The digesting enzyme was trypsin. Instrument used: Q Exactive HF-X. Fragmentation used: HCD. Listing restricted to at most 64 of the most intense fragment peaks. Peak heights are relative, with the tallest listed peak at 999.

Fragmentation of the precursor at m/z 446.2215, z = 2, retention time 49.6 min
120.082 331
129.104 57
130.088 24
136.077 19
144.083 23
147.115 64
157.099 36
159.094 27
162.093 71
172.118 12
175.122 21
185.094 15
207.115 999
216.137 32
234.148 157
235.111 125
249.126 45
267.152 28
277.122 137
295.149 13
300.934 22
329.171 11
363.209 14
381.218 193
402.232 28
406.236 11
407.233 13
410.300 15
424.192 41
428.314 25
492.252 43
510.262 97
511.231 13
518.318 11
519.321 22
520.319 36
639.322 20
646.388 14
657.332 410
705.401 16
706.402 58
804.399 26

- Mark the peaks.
  imm(F): 120.082
y_1-H2O: 129.104
y_1-NH3: 130.088
y_1: 147.115
a_2: 207.115
y_2-H2O: 216.137
y_2: 234.148
b_2: 235.111
internal FE-CO: 249.126
internal FF-CO: 267.152
internal FE: 277.122
internal FF: 295.149
y_5(2+): 329.171
y_3-H2O: 363.209
y_3: 381.218
internal FFE: 424.192
y_4-H2O: 492.252
y_4: 510.262
y_5-H2O: 639.322
y_5: 657.332
y_6: 804.399

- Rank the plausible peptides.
  SFFEFSK
Match confidence: confident

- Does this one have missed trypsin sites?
  None present.

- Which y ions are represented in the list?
  y1, y2, y3, y4, y5 and y6.